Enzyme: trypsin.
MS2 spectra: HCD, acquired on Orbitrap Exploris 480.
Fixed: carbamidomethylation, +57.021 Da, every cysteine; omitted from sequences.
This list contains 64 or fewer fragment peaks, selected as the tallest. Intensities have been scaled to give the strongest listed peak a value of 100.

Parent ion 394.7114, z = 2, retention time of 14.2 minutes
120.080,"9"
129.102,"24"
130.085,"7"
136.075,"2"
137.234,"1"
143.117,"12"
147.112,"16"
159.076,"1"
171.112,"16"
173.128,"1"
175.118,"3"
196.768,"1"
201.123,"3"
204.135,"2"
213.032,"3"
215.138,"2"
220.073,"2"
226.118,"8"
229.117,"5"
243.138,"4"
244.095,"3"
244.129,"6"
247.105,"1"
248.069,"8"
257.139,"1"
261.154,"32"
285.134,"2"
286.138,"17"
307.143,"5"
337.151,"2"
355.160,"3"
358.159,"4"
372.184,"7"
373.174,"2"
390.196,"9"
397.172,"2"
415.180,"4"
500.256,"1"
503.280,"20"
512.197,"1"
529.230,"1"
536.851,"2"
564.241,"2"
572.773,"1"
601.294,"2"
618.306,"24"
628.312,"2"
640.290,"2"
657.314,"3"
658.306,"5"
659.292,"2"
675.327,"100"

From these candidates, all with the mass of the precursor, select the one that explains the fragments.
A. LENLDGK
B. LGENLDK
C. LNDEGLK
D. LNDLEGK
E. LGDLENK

Result: E, LGDLENK. b and y ions matched in the spectrum: 4 for A, 4 for B, 3 for C, 3 for D and 8 for E.

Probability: 99%
Fragment annotation: {"y1-H2O": 129.102, "y1-NH3": 130.085, "a2": 143.117, "y1": 147.112, "b2": 171.112, "DL-CO internal": 201.123, "DL internal": 229.117, "y4-H2O++": 243.138, "y2-NH3": 244.129, "y2": 261.154, "b3": 286.138, "DLE internal": 358.159, "y3-H2O": 372.184, "y3-NH3": 373.174, "y3": 390.196, "GDLE internal": 415.180, "y4": 503.280, "y5": 618.306, "y6-H2O": 657.314, "y6-NH3": 658.306, "y6": 675.327}